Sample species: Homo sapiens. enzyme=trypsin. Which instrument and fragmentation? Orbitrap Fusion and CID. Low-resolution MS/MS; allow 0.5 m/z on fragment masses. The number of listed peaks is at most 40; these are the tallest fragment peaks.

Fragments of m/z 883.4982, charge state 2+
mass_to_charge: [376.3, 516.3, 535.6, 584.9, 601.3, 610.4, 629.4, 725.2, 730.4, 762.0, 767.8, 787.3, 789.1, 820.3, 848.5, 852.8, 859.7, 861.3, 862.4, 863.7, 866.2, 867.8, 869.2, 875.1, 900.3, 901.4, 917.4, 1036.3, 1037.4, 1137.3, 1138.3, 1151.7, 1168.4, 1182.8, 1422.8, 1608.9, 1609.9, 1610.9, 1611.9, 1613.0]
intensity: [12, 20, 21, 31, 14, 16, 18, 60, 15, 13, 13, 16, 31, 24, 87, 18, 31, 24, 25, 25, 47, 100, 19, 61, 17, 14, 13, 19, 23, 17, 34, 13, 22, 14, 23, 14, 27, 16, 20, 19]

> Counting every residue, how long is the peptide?
It contains 12 residues.

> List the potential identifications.
[+229.1629]-DGNITGIQQFSK[+229.1629] (prob. 0.99)

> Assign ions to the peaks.
376.3 → y1+
516.3 → b3+
601.3 → a4+
610.4 → y3+
629.4 → b4+
730.4 → b5+
787.3 → b6+
866.2 → y5+
900.3 → b7+
1036.3 → y7+
1137.3 → y8+

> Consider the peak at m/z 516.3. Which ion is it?
The ion at m/z 516.3 is b3+, corresponding to the first 3 residues (DGN), charge 1+.

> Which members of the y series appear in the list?
y1, y3, y5, y7 and y8.

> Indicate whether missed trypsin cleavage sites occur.
The peptide contains none.

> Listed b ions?
b3, b4, b5, b6 and b7.